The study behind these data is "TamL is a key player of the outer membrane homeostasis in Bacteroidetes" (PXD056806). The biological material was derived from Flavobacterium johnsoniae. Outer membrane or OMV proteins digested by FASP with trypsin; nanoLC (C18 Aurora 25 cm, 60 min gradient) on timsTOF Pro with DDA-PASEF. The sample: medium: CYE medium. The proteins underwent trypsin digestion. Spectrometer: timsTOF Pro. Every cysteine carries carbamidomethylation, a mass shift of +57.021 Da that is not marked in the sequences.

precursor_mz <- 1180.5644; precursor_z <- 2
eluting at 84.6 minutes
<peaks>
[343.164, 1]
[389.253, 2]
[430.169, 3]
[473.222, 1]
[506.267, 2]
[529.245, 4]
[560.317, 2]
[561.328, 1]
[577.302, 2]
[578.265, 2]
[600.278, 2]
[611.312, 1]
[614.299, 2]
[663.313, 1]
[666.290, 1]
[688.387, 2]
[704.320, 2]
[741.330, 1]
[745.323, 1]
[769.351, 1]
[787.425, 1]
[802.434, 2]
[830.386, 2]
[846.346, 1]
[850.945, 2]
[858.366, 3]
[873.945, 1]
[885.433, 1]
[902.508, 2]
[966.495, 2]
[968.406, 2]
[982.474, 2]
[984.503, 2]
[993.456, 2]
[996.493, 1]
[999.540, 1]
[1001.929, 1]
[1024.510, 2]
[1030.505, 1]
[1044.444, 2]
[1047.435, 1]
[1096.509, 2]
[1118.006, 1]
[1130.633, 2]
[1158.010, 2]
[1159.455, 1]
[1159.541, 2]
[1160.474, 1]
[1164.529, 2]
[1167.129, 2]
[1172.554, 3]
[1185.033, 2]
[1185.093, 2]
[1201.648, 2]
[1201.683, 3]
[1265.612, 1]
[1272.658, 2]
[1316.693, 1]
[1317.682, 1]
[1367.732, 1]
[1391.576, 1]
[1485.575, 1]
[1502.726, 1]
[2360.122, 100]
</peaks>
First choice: WDQVEEAWDAIDTIQQVWK - very likely, 90%
Mods: none
Molecular formula: C108H154N26O34
Calculated mass: 2359.1121 Da
Error: +0.9 ppm
Explained intensity: 60%
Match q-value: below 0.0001
Precursor neutral mass: 2359.114 Da
Residues the ladder does not order: W1-Q3, E5-A7, I11-D12, T13-I14, Q16-K19
Labelled peaks: 560.317: y(4), 688.387: y(5), 902.508: y(7), 1130.633: y(9), 1201.648: y(10), 1316.693: y(11), 430.169: b(3), 529.245: b(4), 858.366: b(7), 1044.444: b(8), 1159.455: b(9), 999.540: y(8)-H2O, 2360.122: p